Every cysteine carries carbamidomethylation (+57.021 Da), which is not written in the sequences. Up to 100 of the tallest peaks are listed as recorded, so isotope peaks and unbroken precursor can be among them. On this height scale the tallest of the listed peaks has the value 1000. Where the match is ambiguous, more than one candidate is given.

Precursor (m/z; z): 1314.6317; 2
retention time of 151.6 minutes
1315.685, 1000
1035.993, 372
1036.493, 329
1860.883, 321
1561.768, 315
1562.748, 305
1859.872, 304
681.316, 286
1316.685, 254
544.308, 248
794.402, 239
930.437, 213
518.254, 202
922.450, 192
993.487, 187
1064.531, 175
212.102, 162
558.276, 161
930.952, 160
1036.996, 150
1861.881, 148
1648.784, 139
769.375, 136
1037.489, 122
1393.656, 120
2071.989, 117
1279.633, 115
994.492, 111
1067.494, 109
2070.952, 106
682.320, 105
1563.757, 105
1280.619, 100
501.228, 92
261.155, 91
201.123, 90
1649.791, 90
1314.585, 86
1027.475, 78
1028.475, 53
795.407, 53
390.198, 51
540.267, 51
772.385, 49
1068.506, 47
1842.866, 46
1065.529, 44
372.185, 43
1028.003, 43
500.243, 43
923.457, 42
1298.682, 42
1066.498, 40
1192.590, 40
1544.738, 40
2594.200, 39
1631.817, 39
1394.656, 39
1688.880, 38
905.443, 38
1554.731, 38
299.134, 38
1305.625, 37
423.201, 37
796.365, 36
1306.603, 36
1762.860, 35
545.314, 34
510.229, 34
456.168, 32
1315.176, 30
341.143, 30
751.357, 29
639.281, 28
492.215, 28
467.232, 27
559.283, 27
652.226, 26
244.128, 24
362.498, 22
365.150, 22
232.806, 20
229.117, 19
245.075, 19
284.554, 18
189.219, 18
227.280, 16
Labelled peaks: [(201.123, "b2"), (212.102, "internal PN"), (229.117, "internal LD"), (244.128, "y2-NH3"), (245.075, "internal DE"), (261.155, "y2"), (299.134, "internal PNS"), (341.143, "internal EPN"), (372.185, "y3-H2O"), (390.198, "y3"), (456.168, "internal DEPN"), (500.243, "y4-H2O"), (501.228, "y4-NH3"), (510.229, "internal PNPNS"), (518.254, "y4"), (540.267, "b5-H2O"), (558.276, "b5"), (559.283, "b5 isotope"), (681.316, "y5"), (682.320, "y5 isotope"), (751.357, "b7-H2O"), (769.375, "b7"), (772.385, "y14-H2O++"), (794.402, "y6"), (795.407, "y6 isotope"), (905.443, "y7-NH3"), (922.450, "y7"), (923.457, "y7 isotope"), (930.437, "y17++"), (993.487, "y8"), (994.492, "y8 isotope"), (1027.475, "y19-NH3++"), (1035.993, "y19++"), (1036.493, "y19++ isotope"), (1036.996, "y19++ 2nd isotope"), (1037.489, "y19++ 3rd isotope"), (1064.531, "y9"), (1065.529, "y9 isotope"), (1067.494, "b10"), (1068.506, "b10 isotope"), (1192.590, "y10"), (1279.633, "y11"), (1305.625, "precursor-H2O++"), (1393.656, "y12"), (1394.656, "y12 isotope"), (1544.738, "y14-NH3"), (1561.768, "y14"), (1648.784, "y15"), (1649.791, "y15 isotope"), (1762.860, "y16"), (1842.866, "y17-NH3"), (1859.872, "y17"), (1860.883, "y17 isotope"), (1861.881, "y17 2nd isotope"), (2070.952, "y19")]
Sequences that fit:
1. SLLDEPNPNSPANSQAAQLYQENK (prob. 99%)
Molecular formula: C111H174N32O42
Precursor mass error: +1.0 ppm
Share of listed intensity explained: 67%
Backbone bonds with an ion: 17 of 23
Observed mass: 2627.249 Da

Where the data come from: Organism: Homo sapiens. The fragmentation method was HCD.